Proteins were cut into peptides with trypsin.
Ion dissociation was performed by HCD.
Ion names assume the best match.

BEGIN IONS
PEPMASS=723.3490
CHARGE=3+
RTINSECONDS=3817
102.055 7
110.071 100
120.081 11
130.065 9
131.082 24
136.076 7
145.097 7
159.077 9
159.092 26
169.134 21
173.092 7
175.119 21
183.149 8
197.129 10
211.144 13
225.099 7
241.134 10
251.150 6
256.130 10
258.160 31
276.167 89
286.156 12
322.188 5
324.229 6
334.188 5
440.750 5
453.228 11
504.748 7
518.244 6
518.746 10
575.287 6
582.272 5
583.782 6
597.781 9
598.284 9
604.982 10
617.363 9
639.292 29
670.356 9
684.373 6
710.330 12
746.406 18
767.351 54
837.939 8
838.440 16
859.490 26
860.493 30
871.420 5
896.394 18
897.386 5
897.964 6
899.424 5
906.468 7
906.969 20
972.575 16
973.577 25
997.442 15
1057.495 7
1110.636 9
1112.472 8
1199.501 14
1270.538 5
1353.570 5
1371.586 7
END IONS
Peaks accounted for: 175.119 (y(1) +R) | 322.188 (y(2) +F) | 453.228 (y(3) +M) | 582.272 (y(4) +E) | 639.292 (y(5) +G) | 710.330 (y(6) +A) | 767.351 (y(7) +G) | 896.394 (y(8) +E) | 997.442 (y(9) +T) | 1112.472 (y(10) +D) | 1199.501 (y(11) +S) | 1270.538 (y(12) +A) | 1371.586 (y(13) +T) | 286.156 (b(2) +WV) | 684.373 (b(6)) | 1353.570 (y(13)-H2O) | 258.160 (a(2)) | 324.229 (int. PLI) | 102.055 (immonium E) | 120.081 (immonium F) | 159.092 (immonium W)
Peptide candidates:
1. WVSTPLITASDTEGAGEMFR (confidence 99%)
PTMs: none | Monoisotopic mass: 2167.0256 Da | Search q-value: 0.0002 | Observed mass: 2167.025 Da | Termini: one end was not made by the enzyme | Order not shown by the fragments: W1-V2, S3-L6